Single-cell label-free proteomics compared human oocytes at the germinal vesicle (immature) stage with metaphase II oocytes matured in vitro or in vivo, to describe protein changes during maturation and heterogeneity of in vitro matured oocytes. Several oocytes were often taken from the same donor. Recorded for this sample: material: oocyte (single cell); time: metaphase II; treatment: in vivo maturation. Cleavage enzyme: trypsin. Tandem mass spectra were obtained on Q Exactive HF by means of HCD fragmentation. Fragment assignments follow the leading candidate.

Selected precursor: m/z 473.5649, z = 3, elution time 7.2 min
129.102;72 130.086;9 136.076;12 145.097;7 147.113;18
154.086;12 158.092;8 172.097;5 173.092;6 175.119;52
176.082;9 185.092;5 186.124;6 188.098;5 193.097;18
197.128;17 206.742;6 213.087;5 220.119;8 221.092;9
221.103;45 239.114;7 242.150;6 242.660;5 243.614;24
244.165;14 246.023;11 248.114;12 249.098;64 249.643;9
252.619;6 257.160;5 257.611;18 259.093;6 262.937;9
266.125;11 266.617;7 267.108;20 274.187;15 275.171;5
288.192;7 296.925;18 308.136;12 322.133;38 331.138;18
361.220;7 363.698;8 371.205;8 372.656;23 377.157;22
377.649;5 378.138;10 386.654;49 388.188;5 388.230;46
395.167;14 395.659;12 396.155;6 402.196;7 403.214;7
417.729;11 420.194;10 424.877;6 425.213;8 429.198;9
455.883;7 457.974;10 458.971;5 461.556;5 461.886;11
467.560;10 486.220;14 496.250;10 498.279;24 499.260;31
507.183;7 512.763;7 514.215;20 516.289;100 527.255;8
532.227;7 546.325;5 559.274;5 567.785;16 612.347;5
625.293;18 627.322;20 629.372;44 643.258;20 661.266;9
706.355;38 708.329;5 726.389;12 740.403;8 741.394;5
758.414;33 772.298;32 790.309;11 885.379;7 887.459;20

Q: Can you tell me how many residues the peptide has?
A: The peptide is 11 residues long.

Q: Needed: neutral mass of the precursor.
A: The neutral mass is 1417.673 Da, from (m/z − 1.00728) × 3.

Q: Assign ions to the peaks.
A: 175.119 -> y(1)+ +R, 274.187 -> y(2)+ +V, 388.230 -> y(3)+ +N, 516.289 -> y(4)+ +Q, 629.372 -> y(5)+ +I, 758.414 -> y(6)+ +E, 887.459 -> y(7)+ +E, 512.763 -> y(8)++ +H, 267.108 -> b(2)+ +EH, 395.167 -> b(3)+ +Q, 532.227 -> b(4)+ +H, 266.617 -> b(4)++, 661.266 -> b(5)+ +E, 331.138 -> b(5)++, 790.309 -> b(6)+ +E, 395.659 -> b(6)++, 158.092 -> y(1)-NH3+, 257.160 -> y(2)-NH3+, 371.205 -> y(3)-NH3+, 498.279 -> y(4)-H2O+, 499.260 -> y(4)-NH3+, 612.347 -> y(5)-NH3+, 740.403 -> y(6)-H2O+, 741.394 -> y(6)-NH3+, 567.785 -> y(9)-H2O++, 249.098 -> b(2)-H2O+, 377.157 -> b(3)-H2O+, 378.138 -> b(3)-NH3+, 514.215 -> b(4)-H2O+, 257.611 -> b(4)-H2O++, 643.258 -> b(5)-H2O+, 322.133 -> b(5)-H2O++, 772.298 -> b(6)-H2O+, 386.654 -> b(6)-H2O++, 885.379 -> b(7)-H2O+, 239.114 -> a(2)+, 467.560 -> precursor-H2O+++, 242.150 -> int IQ, 259.093 -> int EE, 266.125 -> int HQ

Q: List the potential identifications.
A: EHQHEEIQNVR
Estimated probability: 99%